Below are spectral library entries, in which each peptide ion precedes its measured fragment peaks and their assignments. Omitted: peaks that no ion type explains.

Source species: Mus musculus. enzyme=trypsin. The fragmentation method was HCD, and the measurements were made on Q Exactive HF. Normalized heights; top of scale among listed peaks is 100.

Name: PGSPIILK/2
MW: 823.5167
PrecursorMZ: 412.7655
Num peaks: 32
127.087 23 a2
129.102 100 y1-H2O
130.086 62 y1-NH3
147.113 98 y1
155.082 56 b2
214.118 8 a3
224.104 8 b3-H2O
242.113 47 b3
242.187 9 y2-H2O
260.197 50 y2
280.166 11 int(SPI-H2O)
292.212 7 y5 2+
298.176 17 int(SPI)
321.155 5 b4-H2O
324.228 45 int(PII)
326.721 8 y6-H2O 2+
339.167 12 b4
355.197 28 int(GSPI)
373.282 23 y3
403.760 10 p-H2O 2+
424.257 25 a5
434.239 11 b5-H2O
437.312 7 int(PIIL)
452.250 73 b5
486.361 6 y4
537.342 19 a6
547.322 14 b6-H2O
565.336 27 b6
583.418 34 y5
670.456 19 y6
709.454 11 y7-H2O
727.471 92 y7
Estimated probability: 0.99

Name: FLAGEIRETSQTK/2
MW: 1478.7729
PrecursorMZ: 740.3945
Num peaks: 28
101.071 9 imm. Q
102.056 9 imm. E
112.086 5 imm. R-NH3
120.081 64 imm. F
129.102 40 y1-H2O
130.086 29 y1-NH3
147.113 43 y1
230.150 8 y2-H2O
233.165 100 a2
248.161 46 y2
261.160 69 b2
332.200 8 b3
564.296 13 y5
574.800 18 y10 2+
610.320 49 y11 2+
666.858 33 y12 2+
731.393 42 p-H2O 2+
731.885 48 p-NH3 2+
962.527 17 y8
1091.555 11 y9
1104.569 17 b10
1148.595 30 y10
1202.610 15 y11-NH3
1204.630 12 a11
1219.621 73 y11
1232.621 26 b11
1305.685 8 a12
1333.679 15 b12
Estimated probability: 0.99